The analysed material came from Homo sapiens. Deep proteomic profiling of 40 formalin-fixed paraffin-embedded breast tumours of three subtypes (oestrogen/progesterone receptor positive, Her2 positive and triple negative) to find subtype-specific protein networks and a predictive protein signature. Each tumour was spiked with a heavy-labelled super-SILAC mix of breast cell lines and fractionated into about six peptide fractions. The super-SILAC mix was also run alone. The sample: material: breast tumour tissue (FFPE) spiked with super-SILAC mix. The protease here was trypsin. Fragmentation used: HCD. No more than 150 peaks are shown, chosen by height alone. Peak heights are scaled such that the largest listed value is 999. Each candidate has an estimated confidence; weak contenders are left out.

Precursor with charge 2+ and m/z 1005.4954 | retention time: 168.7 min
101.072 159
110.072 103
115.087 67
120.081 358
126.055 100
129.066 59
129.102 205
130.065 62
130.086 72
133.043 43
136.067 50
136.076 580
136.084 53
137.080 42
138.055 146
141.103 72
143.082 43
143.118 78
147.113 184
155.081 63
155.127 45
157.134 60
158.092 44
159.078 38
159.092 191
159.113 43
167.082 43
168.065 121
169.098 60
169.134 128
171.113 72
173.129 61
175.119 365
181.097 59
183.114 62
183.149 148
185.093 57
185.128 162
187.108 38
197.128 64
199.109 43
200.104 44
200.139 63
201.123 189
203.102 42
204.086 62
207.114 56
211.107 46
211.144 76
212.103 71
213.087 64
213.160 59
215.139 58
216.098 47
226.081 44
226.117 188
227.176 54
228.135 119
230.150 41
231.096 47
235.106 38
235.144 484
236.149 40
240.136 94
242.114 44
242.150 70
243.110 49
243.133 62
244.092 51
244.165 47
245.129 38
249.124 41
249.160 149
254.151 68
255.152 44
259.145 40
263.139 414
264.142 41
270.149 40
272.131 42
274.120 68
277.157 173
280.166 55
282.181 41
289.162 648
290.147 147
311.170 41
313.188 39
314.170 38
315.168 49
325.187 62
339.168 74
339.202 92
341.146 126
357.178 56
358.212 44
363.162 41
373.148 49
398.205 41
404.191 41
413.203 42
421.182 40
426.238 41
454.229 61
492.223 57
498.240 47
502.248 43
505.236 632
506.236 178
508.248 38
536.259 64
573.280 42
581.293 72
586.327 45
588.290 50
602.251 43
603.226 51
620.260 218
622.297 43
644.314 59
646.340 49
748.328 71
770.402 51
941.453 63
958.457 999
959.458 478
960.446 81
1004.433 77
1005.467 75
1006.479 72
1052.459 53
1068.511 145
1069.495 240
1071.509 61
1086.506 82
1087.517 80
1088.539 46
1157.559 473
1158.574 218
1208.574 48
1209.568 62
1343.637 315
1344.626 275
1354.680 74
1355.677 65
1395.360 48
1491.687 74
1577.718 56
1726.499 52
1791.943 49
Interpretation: VYIGSFWAQPLQN(+0.98)TDNR
Confidence in the match: 95%
Other contenders: nothing close
Modified residues: deamidation on N13 | Calculated mass: 2008.9643 Da | Mass error: +5.9 ppm | Matched intensity: 56% | Observed mass: 2008.976 Da | Order not fixed by the main ion series: V1-Y2, I3-G4, S5-F6, P10-L11
Ion assignments: [(958.457, "y8"), (289.162, "y2"), (505.236, "y4"), (136.076, "immonium Y"), (235.144, "a2"), (959.458, "y8 isotope"), (1157.559, "y10"), (263.139, "b2"), (175.119, "y1"), (120.081, "immonium F"), (1343.637, "y11"), (1069.495, "y9-NH3"), (620.260, "y5"), (159.092, "immonium W"), (226.117, "int. QP"), (506.236, "y4 isotope"), (277.157, "int. YI"), (101.072, "immonium Q"), (249.160, "int. YI-CO"), (183.149, "int. PL-CO"), (1068.511, "y9-H2O"), (339.202, "int. QPL"), (1086.506, "y9"), (1087.517, "y9 isotope"), (143.118, "int. IG-CO"), (211.144, "int. PL"), (171.113, "int. IG"), (748.328, "y6"), (242.150, "int. LQ"), (454.229, "int. PLQN(+0.98)"), (492.223, "int. SFWA"), (357.178, "int. LQN(+0.98)"), (1577.718, "y13"), (207.114, "int. SF-CO"), (244.092, "int. QN(+0.98)"), (603.226, "y5-NH3"), (216.098, "int. QN(+0.98)-CO"), (158.092, "y1-NH3"), (200.104, "int. AQ"), (358.212, "b3-H2O"), (602.251, "y5-H2O"), (137.080, "immonium Y isotope"), (272.131, "y2-NH3"), (404.191, "y3"), (264.142, "b2 isotope"), (236.149, "a2 isotope"), (235.106, "int. SF"), (245.129, "b2-H2O")]